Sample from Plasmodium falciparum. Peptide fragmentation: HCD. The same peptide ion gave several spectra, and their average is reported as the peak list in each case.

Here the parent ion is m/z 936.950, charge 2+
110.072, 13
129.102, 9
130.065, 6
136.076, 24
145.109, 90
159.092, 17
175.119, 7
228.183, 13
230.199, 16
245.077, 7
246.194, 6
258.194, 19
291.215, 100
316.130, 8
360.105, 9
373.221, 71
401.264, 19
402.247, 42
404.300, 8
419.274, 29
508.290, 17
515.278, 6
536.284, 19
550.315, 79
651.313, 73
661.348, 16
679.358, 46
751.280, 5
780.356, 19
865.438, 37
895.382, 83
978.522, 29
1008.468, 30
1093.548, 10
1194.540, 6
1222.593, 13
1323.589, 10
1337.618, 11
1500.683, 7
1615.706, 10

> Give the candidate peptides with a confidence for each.
[+144.1021]-IDYDEDLWEMQK[+144.1021] 99%

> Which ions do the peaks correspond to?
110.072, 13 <none>
129.102, 9 <none>
130.065, 6 <none>
136.076, 24 <Imm-Y>
145.109, 90 <cleaved tag>
159.092, 17 <Imm-W>
175.119, 7 <none>
228.183, 13 <none>
230.199, 16 <a1>
245.077, 7 <internal DE>
246.194, 6 <none>
258.194, 19 <b1>
291.215, 100 <y1>
316.130, 8 <internal WE>
360.105, 9 <internal DED>
373.221, 71 <b2>
401.264, 19 <y2-H2O>
402.247, 42 <y2-NH3>
404.300, 8 <none>
419.274, 29 <y2>
508.290, 17 <a3>
515.278, 6 <none>
536.284, 19 <b3>
550.315, 79 <y3>
651.313, 73 <b4>
661.348, 16 <y4-H2O>
679.358, 46 <y4>
751.280, 5 <none>
780.356, 19 <b5>
865.438, 37 <y5>
895.382, 83 <b6>
978.522, 29 <y6>
1008.468, 30 <b7>
1093.548, 10 <y7>
1194.540, 6 <b8>
1222.593, 13 <y8>
1323.589, 10 <b9>
1337.618, 11 <y9>
1500.683, 7 <y10>
1615.706, 10 <y11>

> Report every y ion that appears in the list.
y1, y2, y3, y4, y5, y6, y7, y8, y9, y10 and y11.

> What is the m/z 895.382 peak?
m/z 895.382 is due to b6, that is, the first 6 residues (IDYDED), charge 1+.